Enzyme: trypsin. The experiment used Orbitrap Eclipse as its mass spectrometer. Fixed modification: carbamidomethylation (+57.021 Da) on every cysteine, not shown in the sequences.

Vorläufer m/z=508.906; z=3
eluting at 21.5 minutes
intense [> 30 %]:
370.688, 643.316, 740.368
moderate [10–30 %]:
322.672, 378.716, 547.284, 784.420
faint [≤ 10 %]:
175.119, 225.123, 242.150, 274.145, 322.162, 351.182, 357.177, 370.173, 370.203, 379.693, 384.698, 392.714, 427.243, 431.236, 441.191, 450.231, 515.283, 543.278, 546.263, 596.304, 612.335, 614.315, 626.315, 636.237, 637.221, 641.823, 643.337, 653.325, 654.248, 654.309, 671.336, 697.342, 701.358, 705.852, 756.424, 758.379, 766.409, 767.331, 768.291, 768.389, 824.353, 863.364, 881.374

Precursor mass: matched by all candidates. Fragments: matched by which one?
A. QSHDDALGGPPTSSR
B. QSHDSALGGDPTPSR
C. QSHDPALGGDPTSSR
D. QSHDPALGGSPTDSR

Answer A: QSHDDALGGPPTSSR. Matched b and y ions: 14 for A, 3 for B, 4 for C and 1 for D.

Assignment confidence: very strong, 99%
Assignments: 175.119 -> y1, 242.150 -> int. ALG, 274.145 -> y5²⁺, 322.672 -> y6²⁺, 351.182 -> y7²⁺, 357.177 -> int. DALG, 370.688 -> y8-H2O²⁺, 379.693 -> y8²⁺, 441.191 -> b9²⁺, 450.231 -> y4, 547.284 -> y5, 636.237 -> b6-H2O, 637.221 -> b6-NH3, 654.248 -> b6, 701.358 -> y7, 740.368 -> y8-H2O, 758.379 -> y8, 767.331 -> b7, 824.353 -> b8, 863.364 -> b9-H2O, 881.374 -> b9